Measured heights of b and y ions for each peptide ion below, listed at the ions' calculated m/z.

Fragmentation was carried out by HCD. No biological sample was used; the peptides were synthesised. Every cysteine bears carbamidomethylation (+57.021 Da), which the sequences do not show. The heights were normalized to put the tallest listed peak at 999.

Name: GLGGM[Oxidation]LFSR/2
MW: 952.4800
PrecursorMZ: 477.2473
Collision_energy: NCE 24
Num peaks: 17
171.113 300 b(2)
175.119 30 y(1)
228.134 50 b(3)
262.151 100 y(2)
285.156 20 b(4)
335.173 70 y(5) 2+
363.684 20 y(6) 2+
392.195 200 y(7) 2+
409.219 190 y(3)
432.191 20 b(5)
448.737 90 y(8) 2+
522.303 190 y(4)
545.275 20 b(6)
669.339 60 y(5)
692.344 10 b(7)
726.360 110 y(6)
783.382 999 y(7)

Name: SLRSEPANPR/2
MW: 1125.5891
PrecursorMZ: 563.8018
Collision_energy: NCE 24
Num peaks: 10
175.119 180 y(1)
201.123 160 b(2)
272.172 230 y(2)
357.224 220 b(3)
554.305 999 y(5)
573.299 749 b(5)
741.389 140 b(7)
770.379 360 y(7)
855.432 500 b(8)
926.480 180 y(8)

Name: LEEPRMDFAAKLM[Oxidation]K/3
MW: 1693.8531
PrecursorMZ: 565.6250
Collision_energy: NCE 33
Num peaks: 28
147.113 130 y(1)
243.134 999 b(2)
268.167 20 y(4) 2+
294.148 340 y(2)
303.686 50 y(5) 2+
313.169 10 b(5) 2+
339.204 70 y(6) 2+
372.177 70 b(3)
407.232 250 y(3)
412.739 120 y(7) 2+
436.203 40 b(7) 2+
509.737 10 b(8) 2+
535.327 110 y(4)
606.364 180 y(5)
613.823 30 y(10) 2+
625.330 10 b(5)
644.821 90 b(11) 2+
662.349 979 y(11) 2+
677.401 90 y(6)
701.363 20 b(12) 2+
726.871 579 y(12) 2+
791.392 619 y(13) 2+
824.470 40 y(7)
871.398 150 b(7)
1018.466 50 b(8)
1089.503 30 b(9)
1160.541 40 b(10)
1288.635 30 b(11)

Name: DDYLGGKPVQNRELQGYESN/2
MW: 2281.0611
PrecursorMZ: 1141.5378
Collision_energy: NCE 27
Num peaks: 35
133.061 20 y(1)
220.093 80 y(2)
231.061 60 b(2)
349.135 50 y(3)
394.124 999 b(3)
507.209 280 b(4)
512.199 30 y(4)
564.230 190 b(5)
569.220 90 y(5)
621.251 260 b(6)
697.279 140 y(6)
736.860 30 b(13) 2+
749.346 190 b(7)
767.368 30 y(13) 2+
793.402 40 b(14) 2+
810.363 80 y(7)
831.416 200 y(14) 2+
846.399 40 b(8)
857.431 490 b(15) 2+
859.926 190 y(15) 2+
885.942 210 b(16) 2+
888.437 480 y(16) 2+
944.979 260 y(17) 2+
945.468 220 b(9)
967.474 390 b(17) 2+
1026.511 759 y(18) 2+
1031.995 759 b(18) 2+
1073.526 60 b(10)
1075.511 629 b(19) 2+
1084.024 300 y(19) 2+
1095.506 70 y(9)
1209.549 110 y(10)
1337.608 80 y(11)
1436.676 30 y(12)
1533.729 240 y(13)

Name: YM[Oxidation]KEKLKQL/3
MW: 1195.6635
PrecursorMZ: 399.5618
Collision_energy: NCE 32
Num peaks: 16
132.102 999 y(1)
260.160 444 y(2)
311.106 285 b(2)
315.221 48 y(5) 2+
388.255 619 y(3)
439.201 63 b(3)
443.790 444 y(7) 2+
469.262 396 b(7) 2+
501.340 127 y(4)
517.307 365 y(8) 2+
533.292 285 b(8) 2+
568.244 159 b(4)
629.434 301 y(5)
696.339 63 b(5)
758.477 349 y(6)
809.423 127 b(6)

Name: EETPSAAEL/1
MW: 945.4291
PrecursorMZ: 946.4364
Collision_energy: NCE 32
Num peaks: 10
259.092 200 b(2)
261.145 70 y(2)
360.140 200 b(3)
403.219 50 y(4)
490.251 40 y(5)
587.304 999 y(6)
615.262 90 b(6)
686.299 200 b(7)
688.351 150 y(7)
815.342 80 b(8)

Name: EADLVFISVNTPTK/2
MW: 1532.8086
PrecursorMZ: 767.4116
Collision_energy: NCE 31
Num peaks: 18
147.113 30 y(1)
201.087 20 b(2)
248.160 20 y(2)
316.114 430 b(3)
345.213 250 y(3)
429.198 250 b(4)
446.261 100 y(4)
528.266 130 b(5)
560.304 120 y(5)
659.372 110 y(6)
675.335 70 b(6)
746.404 480 y(7)
788.419 20 b(7)
859.488 370 y(8)
1006.557 999 y(9)
1105.625 280 y(10)
1218.709 30 y(11)
1333.736 30 y(12)

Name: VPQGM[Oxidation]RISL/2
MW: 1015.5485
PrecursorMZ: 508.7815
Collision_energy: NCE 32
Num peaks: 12
132.102 30 y(1)
197.128 60 b(2)
219.134 30 y(2)
343.176 10 b(6) 2+
410.721 20 y(7) 2+
443.234 10 b(8) 2+
459.247 999 y(8) 2+
488.319 10 y(4)
635.354 10 y(5)
692.376 250 y(6)
820.435 220 y(7)
917.487 90 y(8)